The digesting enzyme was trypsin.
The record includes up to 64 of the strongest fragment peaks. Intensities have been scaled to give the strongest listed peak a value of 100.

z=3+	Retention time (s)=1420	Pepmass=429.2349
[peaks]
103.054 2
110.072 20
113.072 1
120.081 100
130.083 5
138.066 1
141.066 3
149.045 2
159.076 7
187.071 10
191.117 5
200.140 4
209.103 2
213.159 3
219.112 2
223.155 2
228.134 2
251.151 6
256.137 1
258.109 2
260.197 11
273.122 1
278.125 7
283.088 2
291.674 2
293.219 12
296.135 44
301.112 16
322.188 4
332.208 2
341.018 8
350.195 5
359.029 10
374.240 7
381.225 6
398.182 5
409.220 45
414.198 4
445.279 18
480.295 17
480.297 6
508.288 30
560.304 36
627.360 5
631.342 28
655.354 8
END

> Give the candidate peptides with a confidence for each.
SAHLVFADANIK [99%]

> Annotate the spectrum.
120.081,immonium F
409.220,b4
296.135,b3
560.304,y5
508.288,b5
631.342,y6
110.072,immonium H
445.279,y4
480.295,a5
260.197,y2
187.071,internal AD
655.354,b6
278.125,b3-H2O
159.076,b2
374.240,y3
381.225,a4
251.151,internal HL
627.360,a6
191.117,internal FA-CO
200.140,internal NI-CO
322.188,internal AHL
414.198,internal DANI
213.159,internal LV
141.066,b2-H2O
258.109,internal ADA
209.103,internal AH
219.112,internal FA
228.134,internal NI
223.155,internal HL-CO

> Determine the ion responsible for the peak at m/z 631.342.
m/z: 631.342 | Ion: y6 | Description: the last 6 residues (ADANIK), charge 1+

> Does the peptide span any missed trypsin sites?
The peptide contains none.

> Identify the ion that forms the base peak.
At m/z 120.081: immonium F, corresponding to the immonium ion of phenylalanine.